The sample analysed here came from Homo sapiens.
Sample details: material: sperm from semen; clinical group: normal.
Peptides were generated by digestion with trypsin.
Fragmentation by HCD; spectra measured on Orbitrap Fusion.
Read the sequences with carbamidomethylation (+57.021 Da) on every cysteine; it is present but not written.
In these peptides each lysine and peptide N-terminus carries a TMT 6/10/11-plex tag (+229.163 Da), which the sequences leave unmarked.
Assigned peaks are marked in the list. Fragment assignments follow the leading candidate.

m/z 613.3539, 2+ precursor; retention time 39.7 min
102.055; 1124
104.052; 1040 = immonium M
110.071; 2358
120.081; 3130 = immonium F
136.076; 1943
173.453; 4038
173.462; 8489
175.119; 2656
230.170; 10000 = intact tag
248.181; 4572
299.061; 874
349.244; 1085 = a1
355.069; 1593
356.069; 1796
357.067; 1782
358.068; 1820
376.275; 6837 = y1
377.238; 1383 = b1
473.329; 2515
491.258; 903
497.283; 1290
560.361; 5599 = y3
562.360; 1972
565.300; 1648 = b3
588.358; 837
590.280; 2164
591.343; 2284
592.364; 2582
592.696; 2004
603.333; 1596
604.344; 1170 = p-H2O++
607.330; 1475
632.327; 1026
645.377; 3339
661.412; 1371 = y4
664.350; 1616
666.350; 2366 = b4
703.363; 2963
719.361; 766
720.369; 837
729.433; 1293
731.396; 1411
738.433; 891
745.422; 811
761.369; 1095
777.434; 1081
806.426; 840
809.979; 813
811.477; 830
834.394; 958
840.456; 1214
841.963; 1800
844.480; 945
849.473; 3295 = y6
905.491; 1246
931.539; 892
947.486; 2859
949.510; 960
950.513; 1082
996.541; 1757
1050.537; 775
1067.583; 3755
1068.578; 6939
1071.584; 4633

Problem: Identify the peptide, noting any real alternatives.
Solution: FGMTPSK - 90%

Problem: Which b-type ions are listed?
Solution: b1, b3 and b4.

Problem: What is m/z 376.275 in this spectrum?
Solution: m/z: 376.275 | Ion: y1 | Description: the last residue (K), charge 1+

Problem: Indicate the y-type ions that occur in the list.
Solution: y1, y3, y4 and y6.